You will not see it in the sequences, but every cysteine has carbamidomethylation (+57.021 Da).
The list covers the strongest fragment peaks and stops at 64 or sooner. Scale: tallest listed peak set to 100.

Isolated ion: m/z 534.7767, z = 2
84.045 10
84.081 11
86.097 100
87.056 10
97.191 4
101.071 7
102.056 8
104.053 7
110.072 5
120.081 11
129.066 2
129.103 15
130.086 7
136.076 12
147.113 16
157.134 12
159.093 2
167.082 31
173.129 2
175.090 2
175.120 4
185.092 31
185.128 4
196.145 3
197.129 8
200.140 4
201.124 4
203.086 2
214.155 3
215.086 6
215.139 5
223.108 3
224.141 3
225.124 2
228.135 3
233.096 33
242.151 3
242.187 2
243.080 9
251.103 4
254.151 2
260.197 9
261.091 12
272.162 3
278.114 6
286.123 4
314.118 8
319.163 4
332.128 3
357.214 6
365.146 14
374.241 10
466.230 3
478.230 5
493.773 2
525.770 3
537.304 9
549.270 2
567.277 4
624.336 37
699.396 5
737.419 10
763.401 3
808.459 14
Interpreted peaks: 147.11 (y1+ +K); 260.20 (y2+ +L); 374.24 (y3+ +N); 537.30 (y4+ +Y); 624.34 (y5+ +S); 737.42 (y6+ +L); 808.46 (y7+ +A); 261.09 (b2+ +EM); 332.13 (b3+ +A); 129.10 (y1-H2O+); 130.09 (y1-NH3+); 242.19 (y2-H2O+); 357.21 (y3-NH3+); 243.08 (b2-H2O+); 314.12 (b3-H2O+); 102.06 (a1+); 233.10 (a2+); 525.77 (parent-H2O++); 157.13 (internal AL-CO); 173.13 (internal LS-CO); 175.09 (internal MA-CO); 185.13 (internal AL); 200.14 (internal NL-CO); 201.12 (internal LS); 203.09 (internal MA); 223.11 (internal SY-CO); 228.14 (internal NL); 251.10 (internal SY); 254.15 (internal ALS-H2O); 272.16 (internal ALS); 278.11 (internal YN); 365.15 (internal SYN); 478.23 (internal LSYN); 84.05 (immonium E-H2O); 84.08 (immonium K-NH3); 86.10 (immonium L/I); 87.06 (immonium N); 104.05 (immonium M); 136.08 (immonium Y)
Suggested sequence: EMALSYNLK (very strong, 99%)
Molecular formula: C47H77N11O15S
Intensity explained: 73%
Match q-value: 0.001
Stretches of unproven order: E1-M2

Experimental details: Recorded for this sample: material: dried whole insect powder. Enzyme used for proteolysis: trypsin. Instrument: Q Exactive HF.